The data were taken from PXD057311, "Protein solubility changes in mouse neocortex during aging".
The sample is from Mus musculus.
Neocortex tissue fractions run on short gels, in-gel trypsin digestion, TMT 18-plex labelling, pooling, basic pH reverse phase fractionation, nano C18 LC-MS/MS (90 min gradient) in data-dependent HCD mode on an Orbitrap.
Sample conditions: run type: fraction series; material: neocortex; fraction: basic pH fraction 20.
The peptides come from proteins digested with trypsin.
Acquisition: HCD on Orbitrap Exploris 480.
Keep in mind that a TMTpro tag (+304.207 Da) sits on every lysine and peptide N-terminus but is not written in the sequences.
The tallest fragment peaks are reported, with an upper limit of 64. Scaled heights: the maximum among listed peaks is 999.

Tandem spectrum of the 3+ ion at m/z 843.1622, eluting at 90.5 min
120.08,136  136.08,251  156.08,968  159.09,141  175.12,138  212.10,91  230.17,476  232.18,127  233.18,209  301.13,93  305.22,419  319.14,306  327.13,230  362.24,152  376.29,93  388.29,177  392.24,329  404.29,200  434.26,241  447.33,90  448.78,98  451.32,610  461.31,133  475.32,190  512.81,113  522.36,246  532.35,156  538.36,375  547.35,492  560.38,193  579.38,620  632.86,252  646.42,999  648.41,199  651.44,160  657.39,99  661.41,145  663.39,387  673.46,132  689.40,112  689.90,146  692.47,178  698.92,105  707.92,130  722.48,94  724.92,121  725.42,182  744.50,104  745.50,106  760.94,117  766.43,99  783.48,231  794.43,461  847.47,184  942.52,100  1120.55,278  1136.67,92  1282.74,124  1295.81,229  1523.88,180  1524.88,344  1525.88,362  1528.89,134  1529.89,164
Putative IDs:
* ARNDYLLNLAATNAAISK [fairly confident]
PTMs: only the fixed ones
Error: +9.2 ppm
Explained intensity: 18%
Bonds covered: 7 of 17
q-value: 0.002
Source protein: SLIT-ROBO Rho GTPase-activating protein 3 (Srgap3, Q812A2)
Protein positions: 239-256
Protein's organism: Mus musculus
Observed mass: 2526.465 Da
Explained peaks: imm(Y) at 136.08, cleaved tag at 305.22, y1 at 451.32, y2 at 538.36, b8^2 at 632.86, y3 at 651.44, b9^2 at 689.40, b9^2 M+1 at 689.90, y4 at 722.48, b10^2 at 724.92, b10^2 M+1 at 725.42